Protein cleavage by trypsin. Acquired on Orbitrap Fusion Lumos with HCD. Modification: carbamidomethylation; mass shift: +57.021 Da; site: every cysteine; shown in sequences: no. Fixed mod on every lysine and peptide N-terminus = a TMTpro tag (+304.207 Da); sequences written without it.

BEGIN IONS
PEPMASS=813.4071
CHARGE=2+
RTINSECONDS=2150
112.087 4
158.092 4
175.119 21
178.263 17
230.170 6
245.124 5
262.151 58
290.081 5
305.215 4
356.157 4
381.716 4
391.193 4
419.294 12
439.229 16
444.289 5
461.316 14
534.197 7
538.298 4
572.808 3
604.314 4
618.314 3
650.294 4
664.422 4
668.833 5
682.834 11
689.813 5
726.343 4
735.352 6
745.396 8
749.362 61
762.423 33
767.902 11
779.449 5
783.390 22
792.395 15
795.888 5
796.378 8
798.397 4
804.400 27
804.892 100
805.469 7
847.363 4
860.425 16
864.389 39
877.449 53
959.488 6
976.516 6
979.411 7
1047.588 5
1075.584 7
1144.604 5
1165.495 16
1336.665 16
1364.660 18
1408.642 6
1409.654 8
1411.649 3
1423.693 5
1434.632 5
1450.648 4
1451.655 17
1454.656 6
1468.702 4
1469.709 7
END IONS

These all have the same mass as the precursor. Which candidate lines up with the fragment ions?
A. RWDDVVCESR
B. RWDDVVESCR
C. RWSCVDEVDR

Candidate A: RWDDVVCESR.

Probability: 0.99
Assigned peaks: 175.12: y1+; 262.15: y2+; 391.19: y3+; 650.29: y5+; 749.36: y6+; 864.39: y7+; 979.41: y8+; 1165.50: y9+; 461.32: b1+; 762.42: b3+; 877.45: b4+; 976.52: b5+; 1075.58: b6+; 538.30: b6++; 618.31: b7++; 1364.66: b8+; 682.83: b8++; 726.34: b9++; 158.09: y1-NH3+; 245.12: y2-NH3+; 534.20: y4-NH3+; 847.36: y7-NH3+; 745.40: b3-NH3+; 860.43: b4-NH3+; 959.49: b5-NH3+; 1047.59: a6+; 1336.67: a8+; 804.40: parent-H2O++; 804.89: parent-NH3++; 290.08: int CE; 112.09: Imm-R-NH3; 305.22: cleaved tag